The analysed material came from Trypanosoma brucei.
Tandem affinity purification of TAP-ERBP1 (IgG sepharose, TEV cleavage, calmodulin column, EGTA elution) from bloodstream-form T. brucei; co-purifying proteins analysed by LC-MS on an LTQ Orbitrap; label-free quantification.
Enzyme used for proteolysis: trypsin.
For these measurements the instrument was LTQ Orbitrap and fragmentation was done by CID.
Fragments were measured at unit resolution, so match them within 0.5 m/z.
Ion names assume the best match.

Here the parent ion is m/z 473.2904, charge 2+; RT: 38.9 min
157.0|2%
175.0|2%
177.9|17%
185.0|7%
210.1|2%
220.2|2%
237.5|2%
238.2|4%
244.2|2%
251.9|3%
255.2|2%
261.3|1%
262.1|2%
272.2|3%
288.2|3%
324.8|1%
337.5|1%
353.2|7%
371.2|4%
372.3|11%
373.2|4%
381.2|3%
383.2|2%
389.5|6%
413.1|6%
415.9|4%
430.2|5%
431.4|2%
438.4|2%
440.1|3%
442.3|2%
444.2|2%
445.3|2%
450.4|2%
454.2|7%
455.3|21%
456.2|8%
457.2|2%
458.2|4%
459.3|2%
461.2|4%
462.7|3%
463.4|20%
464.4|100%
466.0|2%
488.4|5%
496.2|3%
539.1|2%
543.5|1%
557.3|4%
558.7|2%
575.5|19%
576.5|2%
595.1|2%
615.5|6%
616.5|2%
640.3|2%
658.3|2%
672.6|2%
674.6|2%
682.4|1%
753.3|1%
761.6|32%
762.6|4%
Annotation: 464.4 [p-H2O++], 761.6 [y7], 575.5 [y5], 372.3 [y3-NH3 or y7-H2O++], 185.0 [b2], 353.2 [b4-H2O], 430.2 [a5], 488.4 [y4], 762.6 [y7 isotope], 458.2 [b5], 288.2 [y2], 272.2 [b3], 674.6 [y6], 244.2 [a3], 175.0 [y1], 576.5 [y5 isotope], 459.3 [b5 isotope]
Leading candidate: LASVSVTLR
Probability correct: 99%
Other candidates: none
Modifications: none | Mass error: +0.8 ppm | Matched intensity: 54% | Bond coverage: 6 of 8 | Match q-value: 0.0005 | Order taken from the database: L1-A2, V6-T7